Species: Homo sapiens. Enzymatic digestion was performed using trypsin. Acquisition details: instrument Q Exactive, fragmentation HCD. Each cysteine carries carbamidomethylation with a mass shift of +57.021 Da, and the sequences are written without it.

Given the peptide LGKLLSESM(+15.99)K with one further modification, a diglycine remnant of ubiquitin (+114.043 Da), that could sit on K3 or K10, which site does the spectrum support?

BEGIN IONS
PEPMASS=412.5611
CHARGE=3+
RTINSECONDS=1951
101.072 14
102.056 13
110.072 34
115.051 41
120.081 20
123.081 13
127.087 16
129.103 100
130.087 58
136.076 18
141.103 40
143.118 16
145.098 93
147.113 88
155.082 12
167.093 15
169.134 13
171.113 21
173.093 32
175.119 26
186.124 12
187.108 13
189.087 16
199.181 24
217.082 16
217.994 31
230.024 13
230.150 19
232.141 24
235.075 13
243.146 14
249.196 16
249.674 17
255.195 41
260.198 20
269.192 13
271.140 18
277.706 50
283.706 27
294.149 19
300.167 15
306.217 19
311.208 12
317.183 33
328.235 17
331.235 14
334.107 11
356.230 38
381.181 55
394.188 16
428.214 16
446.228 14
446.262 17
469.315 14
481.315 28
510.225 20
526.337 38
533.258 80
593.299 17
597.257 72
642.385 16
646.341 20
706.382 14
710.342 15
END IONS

Looking at y1 at 147.113, y3 at 381.181 and y5 at 597.257, the match is with K3, not with K10. So it is K3: LGK(+114.04)LLSESM(+15.99)K.

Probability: 0.99
Marked peaks: 102.06 is E immonium, 129.10 is y1-H2O, 130.09 is y1-NH3, 143.12 is a2, 147.11 is y1, 171.11 is b2, 230.15 is y2-CH4SO, 294.15 is y2, 311.21 is b5-H2O^2, 317.18 is y3-CH4SO, 381.18 is y3, 446.23 is y4-CH4SO, 469.32 is K(+114.04)LL internal, 510.23 is y4, 526.34 is b4, 533.26 is y5-CH4SO, 597.26 is y5, 646.34 is y6-CH4SO, 710.34 is y6